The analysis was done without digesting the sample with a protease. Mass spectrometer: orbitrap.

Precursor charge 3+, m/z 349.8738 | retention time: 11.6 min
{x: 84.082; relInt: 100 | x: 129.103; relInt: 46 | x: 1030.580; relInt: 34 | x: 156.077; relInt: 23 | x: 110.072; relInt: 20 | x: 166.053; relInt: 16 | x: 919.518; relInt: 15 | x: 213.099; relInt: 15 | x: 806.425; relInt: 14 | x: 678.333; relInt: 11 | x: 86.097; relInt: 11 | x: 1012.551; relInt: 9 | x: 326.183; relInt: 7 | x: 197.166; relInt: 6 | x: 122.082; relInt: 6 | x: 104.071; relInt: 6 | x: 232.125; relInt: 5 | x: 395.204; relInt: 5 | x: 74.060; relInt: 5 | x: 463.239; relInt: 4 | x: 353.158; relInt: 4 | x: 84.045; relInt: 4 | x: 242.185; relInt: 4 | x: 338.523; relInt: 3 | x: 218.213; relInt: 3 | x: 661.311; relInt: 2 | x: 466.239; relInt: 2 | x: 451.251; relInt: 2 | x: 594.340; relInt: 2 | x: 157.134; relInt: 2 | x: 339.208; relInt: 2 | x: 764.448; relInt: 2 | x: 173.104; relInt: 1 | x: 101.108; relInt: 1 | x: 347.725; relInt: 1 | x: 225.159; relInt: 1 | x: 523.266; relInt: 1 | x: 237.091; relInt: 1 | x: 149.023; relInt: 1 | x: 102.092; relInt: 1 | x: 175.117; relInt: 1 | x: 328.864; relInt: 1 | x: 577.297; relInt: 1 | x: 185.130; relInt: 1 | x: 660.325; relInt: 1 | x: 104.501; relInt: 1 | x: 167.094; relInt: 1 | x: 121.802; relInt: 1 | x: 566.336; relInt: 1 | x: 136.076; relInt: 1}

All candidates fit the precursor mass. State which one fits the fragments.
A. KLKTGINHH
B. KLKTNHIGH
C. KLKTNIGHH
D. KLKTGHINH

Which one? B, KLKTNHIGH. Matched b and y ions per candidate: 5 for A, 9 for B, 7 for C and 5 for D.

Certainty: firm
What each peak is: 74.06 Imm-T, 84.08 Imm-K-NH3, 86.10 Imm-L/I, 101.11 a1, 110.07 Imm-H, 156.08 y1, 213.10 y2, 225.16 b2-NH3, 232.13 y4^2, 242.19 b2, 326.18 y3, 353.16 internal TNH, 395.20 y7-NH3^2, 451.25 y8-H2O^2, 463.24 y4, 466.24 internal TNHI, 660.33 y6-H2O, 661.31 y6-NH3, 678.33 y6, 806.43 y7, 919.52 y8